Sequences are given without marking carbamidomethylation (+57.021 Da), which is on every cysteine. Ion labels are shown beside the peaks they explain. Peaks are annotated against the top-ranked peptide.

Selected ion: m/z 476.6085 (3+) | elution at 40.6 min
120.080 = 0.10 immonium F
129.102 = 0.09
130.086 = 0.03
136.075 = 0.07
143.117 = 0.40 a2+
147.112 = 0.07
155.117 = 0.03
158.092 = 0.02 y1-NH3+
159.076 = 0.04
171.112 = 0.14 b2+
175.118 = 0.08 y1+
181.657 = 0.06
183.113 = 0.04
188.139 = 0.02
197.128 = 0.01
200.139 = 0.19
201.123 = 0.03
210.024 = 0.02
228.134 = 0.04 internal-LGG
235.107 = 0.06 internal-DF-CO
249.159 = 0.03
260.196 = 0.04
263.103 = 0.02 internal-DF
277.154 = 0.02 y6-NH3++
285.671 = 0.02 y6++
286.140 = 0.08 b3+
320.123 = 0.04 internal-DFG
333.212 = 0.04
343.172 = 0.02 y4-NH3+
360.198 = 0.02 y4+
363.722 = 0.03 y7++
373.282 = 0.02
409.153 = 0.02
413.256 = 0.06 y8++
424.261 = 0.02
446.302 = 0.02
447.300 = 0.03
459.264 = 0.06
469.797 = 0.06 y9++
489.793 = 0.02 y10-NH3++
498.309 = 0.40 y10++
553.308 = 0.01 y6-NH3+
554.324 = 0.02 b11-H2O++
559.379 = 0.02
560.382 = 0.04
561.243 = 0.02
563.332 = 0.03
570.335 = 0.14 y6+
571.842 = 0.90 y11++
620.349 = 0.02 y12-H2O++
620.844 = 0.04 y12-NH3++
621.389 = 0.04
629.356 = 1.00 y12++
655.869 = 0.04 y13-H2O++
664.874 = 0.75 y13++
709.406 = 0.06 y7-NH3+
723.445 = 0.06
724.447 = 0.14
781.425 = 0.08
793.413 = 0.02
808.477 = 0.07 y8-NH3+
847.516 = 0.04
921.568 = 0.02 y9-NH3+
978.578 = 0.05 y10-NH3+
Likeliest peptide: VADFGLVRPLGGAR
Chance of being right: 99%
Mass error: -0.6 ppm
Intensity explained: 77%
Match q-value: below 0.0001
Taxon: Mus musculus
Observed mass: 1426.804 Da
Order taken from the database: P9-L10, G11-A13

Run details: Taxon: Mus musculus. Conditions of this sample: material: keratinocytes; genotype: Cre-inducible TurboID-MAP3K1 transgenic. Digestion of the proteins employed trypsin. Spectra were recorded on Orbitrap Eclipse using HCD fragmentation.